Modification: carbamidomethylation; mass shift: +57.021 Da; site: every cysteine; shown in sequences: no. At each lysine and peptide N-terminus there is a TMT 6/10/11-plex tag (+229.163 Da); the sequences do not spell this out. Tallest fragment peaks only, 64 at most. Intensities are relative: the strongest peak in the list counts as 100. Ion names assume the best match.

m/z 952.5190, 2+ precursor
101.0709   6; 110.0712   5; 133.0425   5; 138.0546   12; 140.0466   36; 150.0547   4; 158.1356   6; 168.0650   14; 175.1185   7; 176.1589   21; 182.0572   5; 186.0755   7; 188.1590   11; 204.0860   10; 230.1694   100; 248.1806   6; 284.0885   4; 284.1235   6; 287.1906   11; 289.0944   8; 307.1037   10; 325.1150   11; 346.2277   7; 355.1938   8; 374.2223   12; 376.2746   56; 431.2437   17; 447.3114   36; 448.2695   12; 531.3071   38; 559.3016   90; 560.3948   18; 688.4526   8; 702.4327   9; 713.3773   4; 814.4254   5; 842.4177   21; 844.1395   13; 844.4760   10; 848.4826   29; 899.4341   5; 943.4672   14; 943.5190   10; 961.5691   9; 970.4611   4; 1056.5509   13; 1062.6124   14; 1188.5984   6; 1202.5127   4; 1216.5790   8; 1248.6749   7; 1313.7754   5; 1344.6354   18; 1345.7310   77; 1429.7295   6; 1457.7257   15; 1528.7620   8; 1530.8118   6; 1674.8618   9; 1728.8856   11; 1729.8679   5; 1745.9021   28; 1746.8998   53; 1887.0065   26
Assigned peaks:
y1 +K 376.2746
y2 +A 447.3114
y3 +L 560.3948
y4 +Q 688.4526
y5 +C 848.4826
y6 +I 961.5691
y7 +T 1062.6124
y9 +GE 1248.6749
y10 +P 1345.7310
y12 +GQ 1530.8118
b1 +G 287.1906
b2 +S 374.2223
b3 +G 431.2437
b4 +Q 559.3016
b6 +PG 713.3773
b7 +E 842.4177
b8 +T 943.4672
b9 +I 1056.5509
b10 +C 1216.5790
b11 +Q 1344.6354
b12 +L 1457.7257
b13 +A 1528.7620
a2 346.2277
a4 531.3071
a7 814.4254
a12 1429.7295
precursor-H2O 2+ 943.5190
int PGE 284.1235
int CQ 289.0944
imm. Q 101.0709
imm. C(cam) 133.0425
cleaved tag 230.1694
Likeliest peptide: GSGQPGETICQLAK
Probability correct: 0.99
Modified residues: only the fixed ones | Elemental formula: C75[13C]8H140N20[15N]2O26S | Theoretical neutral mass: 1903.0239 Da | Error: -0.2 ppm | Share of listed intensity explained: 64% | Backbone bonds with an ion: 13 of 13 | Protein match: UspA domain-containing protein (NEMVEDRAFT_v1g236658, A7RUS8) | Residues the ladder does not order: none

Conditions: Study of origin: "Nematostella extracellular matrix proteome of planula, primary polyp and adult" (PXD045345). Sample: Nematostella vectensis. Recorded for this sample: material: decellularized mesoglea (extracellular matrix). The peptides come from proteins digested with trypsin. The instrument was Q Exactive.